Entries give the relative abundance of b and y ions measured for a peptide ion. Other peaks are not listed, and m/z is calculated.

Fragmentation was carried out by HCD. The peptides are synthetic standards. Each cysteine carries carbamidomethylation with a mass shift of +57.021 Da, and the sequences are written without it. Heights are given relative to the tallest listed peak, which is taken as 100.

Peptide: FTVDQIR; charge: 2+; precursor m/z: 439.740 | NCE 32
731.405   55% y(6)
630.357   100% y(5)
531.289   55% y(4)
416.262   33% y(3)
288.203   4% y(2)
249.123   13% b(2)
175.119   11% y(1)

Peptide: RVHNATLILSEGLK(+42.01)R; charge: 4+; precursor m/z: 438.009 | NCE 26
905.532   20% b(8)
792.448   56% b(7)
731.405   47% y(6)
679.363   12% b(6)
644.373   38% y(5)
553.327   4% b(10)^2+
515.330   100% y(4)
509.811   13% b(9)^2+
458.309   13% y(3)
453.269   60% b(8)^2+
396.727   86% b(7)^2+
393.236   3% b(3)
366.206   3% y(6)^2+
345.224   28% y(2)
340.185   32% b(6)^2+
289.662   5% b(5)^2+
258.169   4% y(4)^2+
254.143   7% b(4)^2+
229.658   2% y(3)^2+
197.121   2% b(3)^2+
175.119   15% y(1)

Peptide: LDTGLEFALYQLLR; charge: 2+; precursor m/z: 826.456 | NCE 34
1538.821   4% y(13)
1423.794   10% y(12)
1322.747   26% y(11)
1265.725   17% y(10)
1152.641   89% y(9)
1023.599   100% y(8)
876.530   77% y(7)
847.420   3% b(8)
805.493   50% y(6)
776.383   2% b(7)
692.409   55% y(5)
629.314   5% b(6)
529.346   26% y(4)
500.271   9% b(5)
401.287   16% y(3)
387.187   28% b(4)
330.166   7% b(3)
288.203   17% y(2)
229.118   38% b(2)
175.119   38% y(1)

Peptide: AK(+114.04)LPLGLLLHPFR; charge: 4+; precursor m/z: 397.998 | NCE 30
1065.657   9% y(9)
952.573   23% y(8)
895.551   5% y(7)
782.467   34% y(6)
694.425   3% b(6)
669.383   49% y(5)
581.858   11% y(10)^2+
556.299   74% y(4)
533.332   15% y(9)^2+
524.319   15% b(4)
476.790   45% y(8)^2+
448.279   7% y(7)^2+
427.266   51% b(3)
419.240   100% y(3)
391.737   20% y(6)^2+
388.241   23% y(10)^3+
335.195   10% y(5)^2+
322.187   3% y(2)
314.182   24% b(2)
278.653   28% y(4)^2+
262.663   3% b(4)^2+
210.124   5% y(3)^2+
175.119   13% y(1)

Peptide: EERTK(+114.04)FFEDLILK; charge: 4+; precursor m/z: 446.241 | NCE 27
905.448   16% b(6)
758.379   9% b(5)
730.435   15% y(6)
705.338   9% b(10)^2+
648.796   44% b(9)^2+
601.392   56% y(5)
591.283   8% b(8)^2+
526.762   16% b(7)^2+
486.365   29% y(4)
453.227   5% b(6)^2+
373.281   89% y(3)
260.197   100% y(2)
243.686   8% y(4)^2+
187.144   11% y(3)^2+
147.113   71% y(1)

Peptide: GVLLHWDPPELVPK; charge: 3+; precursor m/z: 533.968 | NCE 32
1542.868   3% y(13)
1080.572   19% y(9)
918.483   4% b(8)
894.493   12% y(8)
821.430   46% b(7)
779.466   59% y(7)
722.403   32% y(12)^2+
682.413   29% y(6)
665.861   10% y(11)^2+
609.319   40% y(10)^2+
585.361   5% y(5)
520.324   7% b(5)
456.318   7% y(4)
390.237   37% y(7)^2+
343.234   3% y(3)
270.181   9% b(3)
244.166   100% y(2)
157.097   28% b(2)
147.113   17% y(1)

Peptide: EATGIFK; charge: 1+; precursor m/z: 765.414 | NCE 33
636.372   10% y(6)
619.309   5% b(6)
565.334   30% y(5)
472.240   26% b(5)
464.287   25% y(4)
407.265   12% y(3)
359.156   47% b(4)
302.135   6% b(3)
294.181   100% y(2)
201.087   8% b(2)
147.113   19% y(1)

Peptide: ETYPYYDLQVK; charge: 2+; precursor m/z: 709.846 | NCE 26
1188.594   10% y(9)
1025.530   100% y(8)
928.477   17% y(7)
765.414   23% y(6)
602.351   11% y(5)
594.800   37% y(9)^2+
513.269   96% y(8)^2+
487.324   7% y(4)
464.742   2% y(7)^2+
394.161   3% b(3)
374.240   3% y(3)
246.181   3% y(2)
231.098   14% b(2)
147.113   4% y(1)

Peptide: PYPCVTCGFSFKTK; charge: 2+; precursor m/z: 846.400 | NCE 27
1431.676   11% y(12)
1174.593   3% y(10)
1075.524   7% y(9)
974.476   3% y(8)
814.446   4% y(7)
797.873   12% y(13)^2+
716.342   100% y(12)^2+
617.275   1% b(5)
261.123   8% b(2)
248.160   2% y(2)